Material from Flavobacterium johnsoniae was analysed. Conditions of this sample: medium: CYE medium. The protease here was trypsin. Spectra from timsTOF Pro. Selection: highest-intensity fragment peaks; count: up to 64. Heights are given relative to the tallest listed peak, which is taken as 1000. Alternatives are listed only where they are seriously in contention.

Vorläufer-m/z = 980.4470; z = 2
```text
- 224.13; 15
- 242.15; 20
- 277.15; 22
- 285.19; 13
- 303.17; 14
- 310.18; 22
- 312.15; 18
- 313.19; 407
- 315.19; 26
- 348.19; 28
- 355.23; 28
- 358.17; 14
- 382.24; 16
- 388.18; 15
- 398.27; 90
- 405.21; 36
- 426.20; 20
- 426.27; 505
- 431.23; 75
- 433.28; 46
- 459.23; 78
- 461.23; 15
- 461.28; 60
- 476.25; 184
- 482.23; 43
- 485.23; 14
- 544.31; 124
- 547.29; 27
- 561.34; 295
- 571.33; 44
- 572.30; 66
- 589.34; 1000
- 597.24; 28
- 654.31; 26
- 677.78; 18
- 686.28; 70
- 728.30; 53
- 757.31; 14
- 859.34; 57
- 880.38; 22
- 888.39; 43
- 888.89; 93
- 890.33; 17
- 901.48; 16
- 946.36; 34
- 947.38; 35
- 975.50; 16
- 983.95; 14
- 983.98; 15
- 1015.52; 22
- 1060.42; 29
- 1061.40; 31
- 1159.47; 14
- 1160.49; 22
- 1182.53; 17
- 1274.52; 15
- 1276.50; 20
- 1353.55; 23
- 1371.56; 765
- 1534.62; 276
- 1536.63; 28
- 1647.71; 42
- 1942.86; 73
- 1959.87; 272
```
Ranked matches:
1. ALQLYPDVNSMMDGDYK (confidence 99%)
Elemental formula: C85H130N20O29S2
Intensity explained: 78%
Backbone bonds with an ion: 13 of 16
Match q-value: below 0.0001
Order not fixed by the main ion series: A1-L2, G14-D15, Y16-K17
Assignments: 242.15: int LQ | 277.15: int LY | 285.19: a(3) | 310.18: y(2) | 312.15: int PDV | 313.19: b(3) | 355.23: int LQL | 398.27: a(4) | 405.21: int QLY | 426.20: int PDVN | 426.27: b(4) | 482.23: y(4) | 561.34: a(5) | 571.33: b(5)-H2O | 572.30: b(5)-NH3 | 589.34: b(5) | 597.24: y(5) | 677.78: y(12)-NH3 2+ | 686.28: y(12) 2+ | 728.30: y(6) | 859.34: y(7) | 888.39: y(15) 2+ | 946.36: y(8) | 1060.42: y(9) | 1159.47: y(10) | 1274.52: y(11) | 1353.55: y(12)-H2O | 1371.56: y(12) | 1534.62: y(13) | 1647.71: y(14) | 1959.87: precursor